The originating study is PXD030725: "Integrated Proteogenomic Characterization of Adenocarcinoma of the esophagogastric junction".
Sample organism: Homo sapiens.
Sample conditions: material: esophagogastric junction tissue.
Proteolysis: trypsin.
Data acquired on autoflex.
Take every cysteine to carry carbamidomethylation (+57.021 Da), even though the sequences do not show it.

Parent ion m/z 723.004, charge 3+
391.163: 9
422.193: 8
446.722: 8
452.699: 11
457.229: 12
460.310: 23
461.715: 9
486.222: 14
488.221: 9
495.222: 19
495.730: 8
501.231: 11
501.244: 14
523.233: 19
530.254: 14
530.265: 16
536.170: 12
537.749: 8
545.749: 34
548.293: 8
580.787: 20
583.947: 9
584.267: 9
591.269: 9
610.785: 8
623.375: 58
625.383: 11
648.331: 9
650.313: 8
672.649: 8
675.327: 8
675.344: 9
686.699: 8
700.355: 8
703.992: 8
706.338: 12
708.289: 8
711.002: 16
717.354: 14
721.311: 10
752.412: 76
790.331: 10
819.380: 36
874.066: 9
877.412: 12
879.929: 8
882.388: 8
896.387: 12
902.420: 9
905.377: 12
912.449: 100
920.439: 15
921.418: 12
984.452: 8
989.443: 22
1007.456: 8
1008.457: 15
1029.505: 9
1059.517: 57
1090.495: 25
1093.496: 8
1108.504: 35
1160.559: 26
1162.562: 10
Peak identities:
mz,ion
460.31,y4
495.22,b9-H2O^2
501.24,b4
530.27,y8^2
545.75,b10-H2O^2
580.79,y9^2
623.38,y5
752.41,y6
819.38,b7
902.42,y15^2
912.45,y7
989.44,b9-H2O
1007.46,b9
1059.52,y8
1090.50,b10-H2O
1108.50,b10
1160.56,y9
Top hit: SIYHFGNTSTFCEYTVIK
Posterior probability: 99%
Molecular formula: C99H143N23O30S | From protein: Alcohol dehydrogenase 6 (ADH6, P28332) | Location: 137-154 | Measured neutral mass: 2165.990 Da